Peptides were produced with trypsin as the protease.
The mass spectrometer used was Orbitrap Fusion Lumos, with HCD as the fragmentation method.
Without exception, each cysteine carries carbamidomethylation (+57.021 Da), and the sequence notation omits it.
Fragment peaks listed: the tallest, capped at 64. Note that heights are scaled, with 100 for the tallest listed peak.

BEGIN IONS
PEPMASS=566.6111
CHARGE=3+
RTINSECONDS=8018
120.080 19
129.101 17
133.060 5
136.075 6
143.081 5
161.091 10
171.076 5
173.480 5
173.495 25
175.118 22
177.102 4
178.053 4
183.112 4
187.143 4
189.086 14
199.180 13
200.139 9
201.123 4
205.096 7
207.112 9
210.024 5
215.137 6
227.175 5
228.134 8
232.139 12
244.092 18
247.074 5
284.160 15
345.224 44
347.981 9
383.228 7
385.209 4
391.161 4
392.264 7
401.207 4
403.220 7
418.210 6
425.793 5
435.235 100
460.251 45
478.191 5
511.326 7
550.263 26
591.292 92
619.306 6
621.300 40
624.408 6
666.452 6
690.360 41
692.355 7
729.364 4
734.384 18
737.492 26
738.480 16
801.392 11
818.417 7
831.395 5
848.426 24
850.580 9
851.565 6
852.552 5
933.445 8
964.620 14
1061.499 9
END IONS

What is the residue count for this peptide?
16 residues long.

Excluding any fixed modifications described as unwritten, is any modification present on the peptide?
No reportable modification.

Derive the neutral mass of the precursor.
1696.811 Da, calculated as (m/z − 1.00728) × 3.

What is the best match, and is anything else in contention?
1. STLTSFGADQVMDLGR (confidence 0.99)

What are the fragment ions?
mz,ion
591.292,y5
460.251,y4
345.224,y3
690.360,y6
175.118,y1
120.080,immonium F
244.092,internal DQ
284.160,b3-H2O
189.086,b2
232.139,y2
801.392,y7-NH3
161.091,a2
200.139,internal QV-CO
1061.499,y10
933.445,y8
228.134,internal QV
205.096,internal FG
403.220,b4
818.417,y7
619.306,b6-H2O
215.137,internal TL
171.076,b2-H2O
247.074,internal MD
187.143,internal TL-CO
385.209,b4-H2O
177.102,internal FG-CO
391.161,internal FGAD
Likely co-fragmented peptide: LLKPTLALNLADPYR, charge 3, m/z 566.67; its peaks: b2 227.175, y3 435.235, y4 550.263, y5 621.300, b6 666.452, y6 734.384, b7 737.492, y7 848.426, b8 850.580, b9 964.620